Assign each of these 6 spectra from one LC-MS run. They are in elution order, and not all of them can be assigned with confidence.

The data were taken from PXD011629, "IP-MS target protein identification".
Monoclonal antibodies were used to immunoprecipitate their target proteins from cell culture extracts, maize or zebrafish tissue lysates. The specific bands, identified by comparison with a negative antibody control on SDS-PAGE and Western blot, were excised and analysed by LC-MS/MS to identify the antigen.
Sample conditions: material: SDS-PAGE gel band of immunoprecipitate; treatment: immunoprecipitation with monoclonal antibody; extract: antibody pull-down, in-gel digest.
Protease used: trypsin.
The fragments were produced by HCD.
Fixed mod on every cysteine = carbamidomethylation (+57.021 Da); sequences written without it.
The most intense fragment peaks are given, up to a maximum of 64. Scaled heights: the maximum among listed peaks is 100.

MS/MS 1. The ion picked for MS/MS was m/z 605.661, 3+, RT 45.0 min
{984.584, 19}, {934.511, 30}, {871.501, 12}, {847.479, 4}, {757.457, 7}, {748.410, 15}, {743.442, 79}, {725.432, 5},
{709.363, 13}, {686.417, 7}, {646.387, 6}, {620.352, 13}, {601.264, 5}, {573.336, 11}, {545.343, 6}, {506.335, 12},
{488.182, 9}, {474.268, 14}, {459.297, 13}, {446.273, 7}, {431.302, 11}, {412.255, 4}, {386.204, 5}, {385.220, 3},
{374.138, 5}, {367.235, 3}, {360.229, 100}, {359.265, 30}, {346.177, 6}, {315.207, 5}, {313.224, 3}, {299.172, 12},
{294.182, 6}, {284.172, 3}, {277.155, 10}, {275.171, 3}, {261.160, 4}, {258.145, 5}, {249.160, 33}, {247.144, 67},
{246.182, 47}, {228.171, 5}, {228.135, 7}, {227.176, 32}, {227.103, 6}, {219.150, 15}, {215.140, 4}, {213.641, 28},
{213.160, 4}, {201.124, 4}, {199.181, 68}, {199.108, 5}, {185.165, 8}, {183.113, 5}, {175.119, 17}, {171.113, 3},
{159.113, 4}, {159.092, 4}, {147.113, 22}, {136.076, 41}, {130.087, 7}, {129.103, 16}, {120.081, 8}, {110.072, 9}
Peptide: IIASSPEM[Oxidation]NLPTVSALR - 0.90
PTMs: oxidation on M8
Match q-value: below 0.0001
Peak labels:
{984.584, 19} (?), {934.511, 30} (?), {871.501, 12} (?), {847.479, 4} (?), {757.457, 7} (?), {748.410, 15} (?), {743.442, 79} (y7), {725.432, 5} (y7-18),
{709.363, 13} (?), {686.417, 7} (?), {646.387, 6} (y6), {620.352, 13} (?), {601.264, 5} (int PEM[Oxidation]NL), {573.336, 11} (?), {545.343, 6} (y5), {506.335, 12} (?),
{488.182, 9} (int PEM[Oxidation]N), {474.268, 14} (?), {459.297, 13} (?), {446.273, 7} (y4), {431.302, 11} (?), {412.255, 4} (?), {386.204, 5} (?), {385.220, 3} (?),
{374.138, 5} (int PEM[Oxidation]), {367.235, 3} (b4-18), {360.229, 100} (?), {359.265, 30} (?), {346.177, 6} (?), {315.207, 5} (?), {313.224, 3} (?), {299.172, 12} (?),
{294.182, 6} (?), {284.172, 3} (?), {277.155, 10} (?), {275.171, 3} (?), {261.160, 4} (?), {258.145, 5} (int VSA), {249.160, 33} (?), {247.144, 67} (?),
{246.182, 47} (?), {228.171, 5} (?), {228.135, 7} (?), {227.176, 32} (b2), {227.103, 6} (?), {219.150, 15} (?), {215.140, 4} (?), {213.641, 28} (?),
{213.160, 4} (?), {201.124, 4} (?), {199.181, 68} (a2), {199.108, 5} (?), {185.165, 8} (?), {183.113, 5} (?), {175.119, 17} (y1), {171.113, 3} (?),
{159.113, 4} (?), {159.092, 4} (?), {147.113, 22} (?), {136.076, 41} (?), {130.087, 7} (?), {129.103, 16} (?), {120.081, 8} (?), {110.072, 9} (?)

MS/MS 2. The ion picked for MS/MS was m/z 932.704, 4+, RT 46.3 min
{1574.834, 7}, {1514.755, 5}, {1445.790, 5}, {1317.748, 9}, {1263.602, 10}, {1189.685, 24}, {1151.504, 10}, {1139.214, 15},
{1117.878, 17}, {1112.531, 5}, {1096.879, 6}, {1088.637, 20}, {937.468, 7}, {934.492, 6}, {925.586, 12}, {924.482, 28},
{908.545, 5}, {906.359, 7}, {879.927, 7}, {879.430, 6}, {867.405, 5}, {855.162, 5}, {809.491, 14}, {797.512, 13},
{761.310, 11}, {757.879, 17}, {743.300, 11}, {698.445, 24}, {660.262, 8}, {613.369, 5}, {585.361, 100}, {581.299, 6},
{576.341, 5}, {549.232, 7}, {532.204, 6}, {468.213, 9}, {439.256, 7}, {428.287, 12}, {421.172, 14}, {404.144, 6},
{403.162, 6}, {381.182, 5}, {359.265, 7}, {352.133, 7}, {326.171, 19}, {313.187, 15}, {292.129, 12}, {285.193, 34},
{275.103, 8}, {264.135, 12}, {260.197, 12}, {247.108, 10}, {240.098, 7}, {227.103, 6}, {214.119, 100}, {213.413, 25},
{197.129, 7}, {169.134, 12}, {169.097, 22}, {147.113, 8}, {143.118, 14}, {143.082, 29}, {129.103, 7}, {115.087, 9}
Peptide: AAAVPVEFQEHHLSEVQNM[Oxidation]ASEEKLEQVLSSM[Oxidation]K - 0.90
PTMs: oxidation on M19 and oxidation on M32
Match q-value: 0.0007
Peak labels:
{1574.834, 7} (?), {1514.755, 5} (?), {1445.790, 5} (?), {1317.748, 9} (?), {1263.602, 10} (?), {1189.685, 24} (?), {1151.504, 10} (?), {1139.214, 15} (y29^3),
{1117.878, 17} (?), {1112.531, 5} (?), {1096.879, 6} (?), {1088.637, 20} (?), {937.468, 7} (y8), {934.492, 6} (?), {925.586, 12} (?), {924.482, 28} (?),
{908.545, 5} (?), {906.359, 7} (?), {879.927, 7} (?), {879.430, 6} (y30^4), {867.405, 5} (?), {855.162, 5} (?), {809.491, 14} (?), {797.512, 13} (?),
{761.310, 11} (?), {757.879, 17} (?), {743.300, 11} (?), {698.445, 24} (?), {660.262, 8} (?), {613.369, 5} (?), {585.361, 100} (?), {581.299, 6} (y5),
{576.341, 5} (?), {549.232, 7} (?), {532.204, 6} (?), {468.213, 9} (y4), {439.256, 7} (?), {428.287, 12} (?), {421.172, 14} (?), {404.144, 6} (?),
{403.162, 6} (?), {381.182, 5} (y3), {359.265, 7} (?), {352.133, 7} (?), {326.171, 19} (int PVE), {313.187, 15} (b4), {292.129, 12} (?), {285.193, 34} (a4),
{275.103, 8} (?), {264.135, 12} (?), {260.197, 12} (?), {247.108, 10} (?), {240.098, 7} (?), {227.103, 6} (?), {214.119, 100} (b3), {213.413, 25} (?),
{197.129, 7} (?), {169.134, 12} (?), {169.097, 22} (?), {147.113, 8} (y1), {143.118, 14} (?), {143.082, 29} (b2), {129.103, 7} (y1-18), {115.087, 9} (a2)

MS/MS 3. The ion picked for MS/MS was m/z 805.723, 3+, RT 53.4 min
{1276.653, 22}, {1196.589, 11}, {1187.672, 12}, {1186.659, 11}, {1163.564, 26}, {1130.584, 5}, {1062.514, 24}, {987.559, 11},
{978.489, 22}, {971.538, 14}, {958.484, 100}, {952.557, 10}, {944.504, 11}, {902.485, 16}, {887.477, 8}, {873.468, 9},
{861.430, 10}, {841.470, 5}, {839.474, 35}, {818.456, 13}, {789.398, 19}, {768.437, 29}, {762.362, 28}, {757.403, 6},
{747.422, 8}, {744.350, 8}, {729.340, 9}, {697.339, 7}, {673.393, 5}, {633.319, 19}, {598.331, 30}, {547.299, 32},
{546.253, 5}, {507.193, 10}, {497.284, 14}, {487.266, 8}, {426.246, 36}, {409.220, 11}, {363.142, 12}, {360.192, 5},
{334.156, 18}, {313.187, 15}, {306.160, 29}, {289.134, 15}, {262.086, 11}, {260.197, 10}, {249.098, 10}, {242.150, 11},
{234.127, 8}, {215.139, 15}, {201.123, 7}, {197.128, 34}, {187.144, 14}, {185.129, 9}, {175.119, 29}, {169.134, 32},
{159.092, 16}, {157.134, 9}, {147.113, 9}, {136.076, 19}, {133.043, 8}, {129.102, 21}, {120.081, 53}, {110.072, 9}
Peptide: KGPFFGLACFANM[Oxidation]PVESELER - 0.90
PTMs: oxidation on M13
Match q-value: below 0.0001
Peak labels:
{1276.653, 22} (?), {1196.589, 11} (b11), {1187.672, 12} (?), {1186.659, 11} (?), {1163.564, 26} (?), {1130.584, 5} (?), {1062.514, 24} (?), {987.559, 11} (?),
{978.489, 22} (b9), {971.538, 14} (?), {958.484, 100} (y8), {952.557, 10} (?), {944.504, 11} (?), {902.485, 16} (?), {887.477, 8} (?), {873.468, 9} (?),
{861.430, 10} (y7), {841.470, 5} (?), {839.474, 35} (?), {818.456, 13} (b8), {789.398, 19} (?), {768.437, 29} (?), {762.362, 28} (y6), {757.403, 6} (?),
{747.422, 8} (b7), {744.350, 8} (y6-18), {729.340, 9} (b13^2), {697.339, 7} (?), {673.393, 5} (?), {633.319, 19} (y5), {598.331, 30} (?), {547.299, 32} (?),
{546.253, 5} (?), {507.193, 10} (?), {497.284, 14} (?), {487.266, 8} (?), {426.246, 36} (?), {409.220, 11} (?), {363.142, 12} (?), {360.192, 5} (?),
{334.156, 18} (?), {313.187, 15} (?), {306.160, 29} (?), {289.134, 15} (?), {262.086, 11} (?), {260.197, 10} (?), {249.098, 10} (?), {242.150, 11} (int GLA),
{234.127, 8} (?), {215.139, 15} (?), {201.123, 7} (?), {197.128, 34} (?), {187.144, 14} (?), {185.129, 9} (?), {175.119, 29} (y1), {169.134, 32} (?),
{159.092, 16} (?), {157.134, 9} (?), {147.113, 9} (?), {136.076, 19} (?), {133.043, 8} (imm(C(cam))), {129.102, 21} (?), {120.081, 53} (imm(F)), {110.072, 9} (?)

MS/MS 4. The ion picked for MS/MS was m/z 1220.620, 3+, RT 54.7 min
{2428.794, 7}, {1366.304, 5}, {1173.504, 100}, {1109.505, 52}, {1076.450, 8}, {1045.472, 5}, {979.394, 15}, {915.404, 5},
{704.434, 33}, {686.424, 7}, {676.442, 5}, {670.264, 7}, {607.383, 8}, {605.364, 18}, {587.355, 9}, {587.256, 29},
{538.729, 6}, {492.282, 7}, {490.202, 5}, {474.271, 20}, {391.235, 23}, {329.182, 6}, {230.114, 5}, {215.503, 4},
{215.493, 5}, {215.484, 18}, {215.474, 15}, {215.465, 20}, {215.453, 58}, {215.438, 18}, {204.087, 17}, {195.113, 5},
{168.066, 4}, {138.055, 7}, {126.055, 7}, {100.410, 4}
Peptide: TQVLSPATAGSSSSDIAPLPPPVTLVPPPPDTM[Oxidation]SCR - 0.60
Peak labels:
{2428.794, 7} (?), {1366.304, 5} (?), {1173.504, 100} (y10), {1109.505, 52} (y10-64), {1076.450, 8} (y9), {1045.472, 5} (?), {979.394, 15} (y8), {915.404, 5} (y8-64),
{704.434, 33} (?), {686.424, 7} (?), {676.442, 5} (?), {670.264, 7} (y5), {607.383, 8} (int PPVTLV), {605.364, 18} (int PPPVTL), {587.355, 9} (?), {587.256, 29} (y10^2),
{538.729, 6} (y9^2), {492.282, 7} (int PPPVT), {490.202, 5} (y8^2), {474.271, 20} (?), {391.235, 23} (int PPPV), {329.182, 6} (b3), {230.114, 5} (b2), {215.503, 4} (?),
{215.493, 5} (?), {215.484, 18} (?), {215.474, 15} (?), {215.465, 20} (?), {215.453, 58} (?), {215.438, 18} (?), {204.087, 17} (?), {195.113, 5} (?),
{168.066, 4} (?), {138.055, 7} (?), {126.055, 7} (?), {100.410, 4} (?)

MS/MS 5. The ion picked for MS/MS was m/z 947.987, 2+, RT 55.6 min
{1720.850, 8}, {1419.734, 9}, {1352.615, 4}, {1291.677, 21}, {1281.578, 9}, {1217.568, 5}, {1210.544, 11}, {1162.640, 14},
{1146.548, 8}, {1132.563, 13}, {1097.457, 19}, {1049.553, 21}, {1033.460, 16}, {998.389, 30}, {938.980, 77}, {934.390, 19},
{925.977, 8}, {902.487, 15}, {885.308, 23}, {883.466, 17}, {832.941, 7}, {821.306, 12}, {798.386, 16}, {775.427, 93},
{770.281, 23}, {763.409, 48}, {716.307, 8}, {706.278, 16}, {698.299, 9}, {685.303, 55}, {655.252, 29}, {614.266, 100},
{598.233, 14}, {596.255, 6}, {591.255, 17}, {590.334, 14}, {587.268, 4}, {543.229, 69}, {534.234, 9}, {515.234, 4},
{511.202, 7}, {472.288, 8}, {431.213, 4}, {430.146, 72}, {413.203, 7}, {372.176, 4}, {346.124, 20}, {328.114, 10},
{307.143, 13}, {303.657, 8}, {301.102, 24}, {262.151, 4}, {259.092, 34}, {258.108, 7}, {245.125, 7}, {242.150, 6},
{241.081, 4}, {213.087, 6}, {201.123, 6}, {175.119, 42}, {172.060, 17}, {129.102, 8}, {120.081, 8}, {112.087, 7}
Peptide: ETDLQELFRPFGSISR - 0.99
PTMs: none
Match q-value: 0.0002
Peak labels:
{1720.850, 8} (b15), {1419.734, 9} (y12-17), {1352.615, 4} (?), {1291.677, 21} (y11-17), {1281.578, 9} (?), {1217.568, 5} (?), {1210.544, 11} (?), {1162.640, 14} (y10-17),
{1146.548, 8} (?), {1132.563, 13} (b9), {1097.457, 19} (?), {1049.553, 21} (y9-17), {1033.460, 16} (?), {998.389, 30} (?), {938.980, 77} (p-18^2), {934.390, 19} (?),
{925.977, 8} (?), {902.487, 15} (y8-17), {885.308, 23} (?), {883.466, 17} (y15^2), {832.941, 7} (y14^2), {821.306, 12} (?), {798.386, 16} (?), {775.427, 93} (y13^2),
{770.281, 23} (?), {763.409, 48} (y7), {716.307, 8} (b6), {706.278, 16} (?), {698.299, 9} (b6-18), {685.303, 55} (?), {655.252, 29} (?), {614.266, 100} (?),
{598.233, 14} (?), {596.255, 6} (?), {591.255, 17} (?), {590.334, 14} (y10^2), {587.268, 4} (b5), {543.229, 69} (?), {534.234, 9} (?), {515.234, 4} (?),
{511.202, 7} (?), {472.288, 8} (?), {431.213, 4} (?), {430.146, 72} (?), {413.203, 7} (?), {372.176, 4} (?), {346.124, 20} (b3), {328.114, 10} (b3-18),
{307.143, 13} (?), {303.657, 8} (?), {301.102, 24} (?), {262.151, 4} (y2), {259.092, 34} (?), {258.108, 7} (?), {245.125, 7} (y2-17), {242.150, 6} (?),
{241.081, 4} (?), {213.087, 6} (b2-18), {201.123, 6} (?), {175.119, 42} (y1), {172.060, 17} (?), {129.102, 8} (?), {120.081, 8} (imm(F)), {112.087, 7} (imm(R-17))

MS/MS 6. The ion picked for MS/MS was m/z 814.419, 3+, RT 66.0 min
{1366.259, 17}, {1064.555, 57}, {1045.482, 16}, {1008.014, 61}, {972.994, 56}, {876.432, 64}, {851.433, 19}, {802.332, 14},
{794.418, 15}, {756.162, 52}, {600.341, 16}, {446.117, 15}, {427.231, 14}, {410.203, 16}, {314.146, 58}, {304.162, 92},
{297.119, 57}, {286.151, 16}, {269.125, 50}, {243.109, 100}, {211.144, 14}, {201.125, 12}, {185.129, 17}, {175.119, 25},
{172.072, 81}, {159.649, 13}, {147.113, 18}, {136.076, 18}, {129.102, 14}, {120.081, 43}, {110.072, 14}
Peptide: GNAALAELDQLLAVADFGPRDER - 0.90
PTMs: none
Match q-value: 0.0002
Peak labels:
{1366.259, 17} (?), {1064.555, 57} (y19^2), {1045.482, 16} (?), {1008.014, 61} (y18^2), {972.994, 56} (?), {876.432, 64} (y7), {851.433, 19} (y15^2), {802.332, 14} (?),
{794.418, 15} (?), {756.162, 52} (?), {600.341, 16} (?), {446.117, 15} (?), {427.231, 14} (b5), {410.203, 16} (b5-17), {314.146, 58} (b4), {304.162, 92} (y2),
{297.119, 57} (b4-17), {286.151, 16} (y2-18), {269.125, 50} (?), {243.109, 100} (b3), {211.144, 14} (?), {201.125, 12} (?), {185.129, 17} (int AL), {175.119, 25} (y1),
{172.072, 81} (b2), {159.649, 13} (?), {147.113, 18} (?), {136.076, 18} (?), {129.102, 14} (?), {120.081, 43} (imm(F)), {110.072, 14} (?)